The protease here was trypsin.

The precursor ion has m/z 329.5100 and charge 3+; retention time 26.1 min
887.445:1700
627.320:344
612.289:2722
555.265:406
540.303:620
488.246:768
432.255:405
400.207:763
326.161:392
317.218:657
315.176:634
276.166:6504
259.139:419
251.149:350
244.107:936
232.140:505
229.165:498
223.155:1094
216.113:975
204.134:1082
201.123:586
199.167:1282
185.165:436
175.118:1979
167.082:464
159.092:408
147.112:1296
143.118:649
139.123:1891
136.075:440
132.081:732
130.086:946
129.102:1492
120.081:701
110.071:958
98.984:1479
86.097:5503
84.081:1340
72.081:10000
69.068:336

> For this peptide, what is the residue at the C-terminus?
Arginine (R).

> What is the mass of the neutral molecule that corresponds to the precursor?
Neutral mass: 985.508 Da; formula: (m/z − 1.00728) × 3.

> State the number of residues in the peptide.
A total of 8 residues.

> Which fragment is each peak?
m/z 72.081: immonium V
m/z 276.166: y(2)
m/z 175.118: y(1)
m/z 887.445: y(7)
m/z 129.102: a(2)
m/z 216.113: GW-CO internal
m/z 244.107: GW internal
m/z 488.246: y(4)
m/z 400.207: GWR internal
m/z 315.176: a(3)
m/z 259.139: y(2)-NH3
m/z 159.092: immonium W
m/z 555.265: WRPD internal
m/z 627.320: y(5)-NH3

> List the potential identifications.
VGWRPDTR
Match probability: 0.99
Also possible: none in contention